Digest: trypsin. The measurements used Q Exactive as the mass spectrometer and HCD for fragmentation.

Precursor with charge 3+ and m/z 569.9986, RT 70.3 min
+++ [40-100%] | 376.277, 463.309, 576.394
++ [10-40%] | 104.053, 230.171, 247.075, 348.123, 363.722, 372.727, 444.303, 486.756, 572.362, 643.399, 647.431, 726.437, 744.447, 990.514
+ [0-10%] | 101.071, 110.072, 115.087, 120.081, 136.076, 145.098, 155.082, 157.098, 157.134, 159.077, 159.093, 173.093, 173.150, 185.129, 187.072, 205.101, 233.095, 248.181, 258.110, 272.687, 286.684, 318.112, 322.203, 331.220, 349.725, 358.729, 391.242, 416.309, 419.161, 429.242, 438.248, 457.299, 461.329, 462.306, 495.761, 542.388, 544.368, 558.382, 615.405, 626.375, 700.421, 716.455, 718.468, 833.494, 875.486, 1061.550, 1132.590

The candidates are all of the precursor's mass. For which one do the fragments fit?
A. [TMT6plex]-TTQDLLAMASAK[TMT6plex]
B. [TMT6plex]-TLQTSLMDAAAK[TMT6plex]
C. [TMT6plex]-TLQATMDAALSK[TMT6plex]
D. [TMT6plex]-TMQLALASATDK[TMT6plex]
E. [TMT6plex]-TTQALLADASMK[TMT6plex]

C
For the b and y ions, the match counts are 2 for A, 4 for B, 15 for C, 2 for D and 3 for E.

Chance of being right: 99%
Peak assignments: imm. Q at 101.071, imm. M at 104.053, internal AT-28 at 145.098, internal AT-18 at 155.082, internal AL-28 at 157.134, internal DA-28 at 159.077, internal AT at 173.093, internal AL at 185.129, internal DA at 187.072, internal TM-28 at 205.101, cleaved tag at 230.171, internal TM at 233.095, internal MD at 247.075, internal DAA at 258.110, internal MDA at 318.112, b1 at 331.220, internal TMD at 348.123, y1 at 376.277, a2 at 416.309, internal ATMD at 419.161, b2 at 444.303, y2 at 463.309, a3 at 544.368, y3-18 at 558.382, b3 at 572.362, y3 at 576.394, a4 at 615.405, b4-17 at 626.375, b4 at 643.399, y4 at 647.431, a5 at 716.455, y5 at 718.468, b5-18 at 726.437, b5 at 744.447, y6 at 833.494, b6 at 875.486, b7 at 990.514, b8 at 1061.550, b9 at 1132.590